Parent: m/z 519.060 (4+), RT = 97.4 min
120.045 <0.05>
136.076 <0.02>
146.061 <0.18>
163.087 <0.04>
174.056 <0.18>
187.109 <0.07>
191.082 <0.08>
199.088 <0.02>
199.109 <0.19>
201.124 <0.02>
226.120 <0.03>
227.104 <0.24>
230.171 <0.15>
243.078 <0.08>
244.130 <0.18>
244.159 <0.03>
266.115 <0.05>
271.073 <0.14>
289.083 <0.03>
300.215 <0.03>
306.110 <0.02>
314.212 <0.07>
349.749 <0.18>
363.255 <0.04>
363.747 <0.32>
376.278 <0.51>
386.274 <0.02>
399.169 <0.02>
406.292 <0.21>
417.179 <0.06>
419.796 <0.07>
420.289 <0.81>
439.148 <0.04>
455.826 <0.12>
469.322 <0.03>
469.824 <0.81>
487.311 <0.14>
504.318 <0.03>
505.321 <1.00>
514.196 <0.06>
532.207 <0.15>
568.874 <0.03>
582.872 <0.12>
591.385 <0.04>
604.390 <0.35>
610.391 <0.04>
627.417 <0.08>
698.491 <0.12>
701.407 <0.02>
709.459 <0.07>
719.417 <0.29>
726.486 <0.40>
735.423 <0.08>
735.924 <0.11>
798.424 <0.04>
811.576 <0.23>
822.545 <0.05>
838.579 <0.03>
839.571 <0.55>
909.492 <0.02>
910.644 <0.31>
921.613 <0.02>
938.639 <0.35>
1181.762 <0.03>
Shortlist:
* (+229.16)-RGIAVIVPEW(+3.99)DVEK(+229.16) | strong
Modified residues: a TMT 6/10/11-plex tag on the N-terminus, oxidation to kynurenine on W10 and a TMT 6/10/11-plex tag on K14; Formula: C89[13C]8H159N21[15N]2O26; Calculated mass: 2072.2036 Da; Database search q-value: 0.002; Taxon: Desulfitobacterium hafniense; Measured neutral mass: 2072.211 Da; Residues whose order the peaks leave open: G2-A4, P8-E9
Interpreted peaks: 376.278 [y1], 505.321 [y2], 604.390 [y3], 719.417 [y4], 909.492 [y5], 386.274 [b1], 627.417 [b4], 314.212 [b4(2+)], 726.486 [b5], 363.747 [b5(2+)], 839.571 [b6], 420.289 [b6(2+)], 938.639 [b7], 469.824 [b7(2+)], 582.872 [b9(2+)], 735.423 [b11(2+)], 487.311 [y2-18], 244.159 [y2-18(2+)], 701.407 [y4-18], 610.391 [b4-17], 709.459 [b5-17], 822.545 [b6-17], 921.613 [b7-17], 698.491 [a5], 811.576 [a6], 910.644 [a7], 199.109 [internal PE-28], 227.104 [internal PE], 306.110 [internal W(+3.99)D], 399.169 [internal PEW(+3.99)-18], 417.179 [internal PEW(+3.99)], 532.207 [internal PEW(+3.99)D], 230.171 [tag ion], 735.924 [b11(2+) 13C]

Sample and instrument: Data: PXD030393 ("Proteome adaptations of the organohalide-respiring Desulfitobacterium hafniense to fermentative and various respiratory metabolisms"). Sample: Desulfitobacterium hafniense DCB-2. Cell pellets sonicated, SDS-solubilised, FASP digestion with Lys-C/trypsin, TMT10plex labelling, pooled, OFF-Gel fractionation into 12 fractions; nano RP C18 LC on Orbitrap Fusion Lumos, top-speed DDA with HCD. The proteins had been digested by trypsin. Fragmentation: HCD; instrument: Orbitrap Fusion Lumos.